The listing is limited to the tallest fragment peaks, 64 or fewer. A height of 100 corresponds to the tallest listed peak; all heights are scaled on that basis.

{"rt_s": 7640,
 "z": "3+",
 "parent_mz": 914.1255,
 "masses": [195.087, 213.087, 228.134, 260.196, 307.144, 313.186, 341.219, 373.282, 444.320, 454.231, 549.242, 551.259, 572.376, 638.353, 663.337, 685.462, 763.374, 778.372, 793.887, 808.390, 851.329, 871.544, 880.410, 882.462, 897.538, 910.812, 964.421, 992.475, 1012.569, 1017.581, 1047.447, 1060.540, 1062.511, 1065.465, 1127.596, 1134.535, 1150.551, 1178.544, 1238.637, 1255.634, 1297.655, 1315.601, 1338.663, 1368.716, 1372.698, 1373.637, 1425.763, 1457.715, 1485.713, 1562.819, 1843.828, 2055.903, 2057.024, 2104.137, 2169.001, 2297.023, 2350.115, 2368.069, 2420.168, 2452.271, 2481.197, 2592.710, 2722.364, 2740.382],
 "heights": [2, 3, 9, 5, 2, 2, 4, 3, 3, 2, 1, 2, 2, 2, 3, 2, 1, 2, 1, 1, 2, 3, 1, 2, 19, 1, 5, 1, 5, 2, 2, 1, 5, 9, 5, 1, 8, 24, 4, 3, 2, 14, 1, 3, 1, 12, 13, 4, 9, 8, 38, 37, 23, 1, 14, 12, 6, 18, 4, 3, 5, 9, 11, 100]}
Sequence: (ac)-MDSGRDFLTLHGLQDDPDLQALLK
Match confidence: confident, 99%
Elemental formula: C119H190N32O40S
Precursor error: +0.3 ppm
Bonds covered: 17 of 23
Protein match: 1-phosphatidylinositol 4,5-bisphosphate phosphodiesterase delta-1 (Plcd1, P10688)
Protein's organism: Rattus norvegicus
Measured neutral mass: 2739.355 Da
Order not fixed by the main ion series: M1-D2, S3-F7, P17-D18
Peaks accounted for: 1843.828 (b16), 2055.903 (b18), 1178.544 (b10), 897.538 (y8), 2368.069 (b21), 1315.601 (b11), 2169.001 (b19), 1425.763 (y13), 2297.023 (b20), 1065.465 (b9), 1485.713 (b13), 1562.819 (y14), 1150.551 (a10), 2350.115 (b21-H2O), 964.421 (b8), 1127.596 (y10), 2481.197 (b22), 260.196 (y2), 1012.569 (y9), 1238.637 (y11-NH3), 1457.715 (a13), 2452.271 (y22), 373.282 (y3), 1368.716 (y12), 1255.634 (y11), 444.320 (y4), 213.087 (int DP), 685.462 (y6), 851.329 (b7), 572.376 (y5), 454.231 (int PDLQ), 638.353 (int PDLQAL), 313.186 (int LQA), 1297.655 (b23 2+), 195.087 (int HG), 1047.447 (b9-H2O)

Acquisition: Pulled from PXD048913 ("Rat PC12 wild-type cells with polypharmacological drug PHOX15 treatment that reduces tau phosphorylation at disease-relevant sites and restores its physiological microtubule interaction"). In terms of species, the sample is from Rattus norvegicus. Protease: trypsin. Source instrument: Q Exactive.